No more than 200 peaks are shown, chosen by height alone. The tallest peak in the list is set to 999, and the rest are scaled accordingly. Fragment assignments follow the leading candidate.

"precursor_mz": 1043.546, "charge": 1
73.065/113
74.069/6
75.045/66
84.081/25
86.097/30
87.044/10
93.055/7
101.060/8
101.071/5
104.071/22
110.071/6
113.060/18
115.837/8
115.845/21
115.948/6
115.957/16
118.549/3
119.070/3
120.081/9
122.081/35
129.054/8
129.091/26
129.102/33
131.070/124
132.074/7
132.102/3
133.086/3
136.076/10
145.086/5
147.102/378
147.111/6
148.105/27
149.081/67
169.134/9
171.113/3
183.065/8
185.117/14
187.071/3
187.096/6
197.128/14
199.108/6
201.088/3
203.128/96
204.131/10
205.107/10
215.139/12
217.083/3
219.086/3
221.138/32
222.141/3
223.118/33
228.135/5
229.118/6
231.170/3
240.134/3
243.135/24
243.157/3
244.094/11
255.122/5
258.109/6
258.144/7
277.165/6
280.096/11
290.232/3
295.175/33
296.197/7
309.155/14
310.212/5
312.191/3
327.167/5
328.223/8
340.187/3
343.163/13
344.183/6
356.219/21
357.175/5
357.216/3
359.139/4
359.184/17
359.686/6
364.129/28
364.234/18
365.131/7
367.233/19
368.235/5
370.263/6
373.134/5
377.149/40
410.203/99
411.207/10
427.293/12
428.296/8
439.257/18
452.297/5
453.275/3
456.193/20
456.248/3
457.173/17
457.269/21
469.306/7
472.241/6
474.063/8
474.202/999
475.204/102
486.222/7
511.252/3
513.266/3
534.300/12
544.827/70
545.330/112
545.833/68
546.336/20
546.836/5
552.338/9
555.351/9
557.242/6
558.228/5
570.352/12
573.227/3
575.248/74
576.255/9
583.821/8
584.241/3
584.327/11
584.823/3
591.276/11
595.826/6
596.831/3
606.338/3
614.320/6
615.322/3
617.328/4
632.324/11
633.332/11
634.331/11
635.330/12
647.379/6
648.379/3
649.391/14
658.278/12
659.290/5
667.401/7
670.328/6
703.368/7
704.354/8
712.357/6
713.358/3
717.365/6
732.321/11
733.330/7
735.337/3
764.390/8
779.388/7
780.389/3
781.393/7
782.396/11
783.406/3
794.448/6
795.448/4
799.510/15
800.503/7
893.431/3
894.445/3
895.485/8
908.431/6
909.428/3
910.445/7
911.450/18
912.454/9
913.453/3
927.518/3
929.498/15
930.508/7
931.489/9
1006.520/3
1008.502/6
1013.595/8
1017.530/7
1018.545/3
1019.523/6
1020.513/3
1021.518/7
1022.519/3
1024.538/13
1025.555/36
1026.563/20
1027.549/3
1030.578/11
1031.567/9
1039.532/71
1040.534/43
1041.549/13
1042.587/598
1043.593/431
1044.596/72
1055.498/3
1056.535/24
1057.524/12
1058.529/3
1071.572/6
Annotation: 86.097 = imm(L/I) | 215.139 = a(2) | 243.135 = b(2) | 280.096 = y(2) | 309.155 = internal PPN | 312.191 = internal LTP | 328.223 = a(3) | 356.219 = b(3) | 359.139 = y(3)-H2O | 377.149 = y(3) | 410.203 = y(4)-CH4SO | 411.207 = y(4)-CH4SO M+1 | 456.193 = y(4)-H2O | 457.173 = y(4)-NH3 | 457.269 = internal EILT | 469.306 = b(4) | 474.202 = y(4) | 475.204 = y(4) M+1 | 511.252 = y(5)-CH4SO | 552.338 = b(5)-H2O | 557.242 = y(5)-H2O | 558.228 = y(5)-NH3 | 570.352 = b(5) | 575.248 = y(5) | 576.255 = y(5) M+1 | 649.391 = b(6)-H2O | 667.401 = b(6) | 670.328 = y(6)-H2O
Proposed peptides:
* IEILTPPNM[Oxidation] (confidence 0.99)
Formula: C46H78N10O15S; Theoretical neutral mass: 1042.5369 Da; Bond coverage: 6 of 8; Source protein: Interleukin-3 receptor subunit alpha (IL3RA, P26951); Residues: 205-213; Organism: Homo sapiens; Neutral mass: 1042.539 Da

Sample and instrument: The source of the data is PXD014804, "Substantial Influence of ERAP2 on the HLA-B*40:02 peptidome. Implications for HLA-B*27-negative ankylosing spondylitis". The biological source of the sample is Homo sapiens. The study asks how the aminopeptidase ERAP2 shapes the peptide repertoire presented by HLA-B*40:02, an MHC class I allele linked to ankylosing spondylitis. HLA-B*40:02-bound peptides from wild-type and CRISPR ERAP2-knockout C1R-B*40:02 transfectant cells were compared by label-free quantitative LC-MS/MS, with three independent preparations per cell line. Digestion: none; peptides measured without protease treatment. MS2 spectra: HCD, acquired on Q Exactive.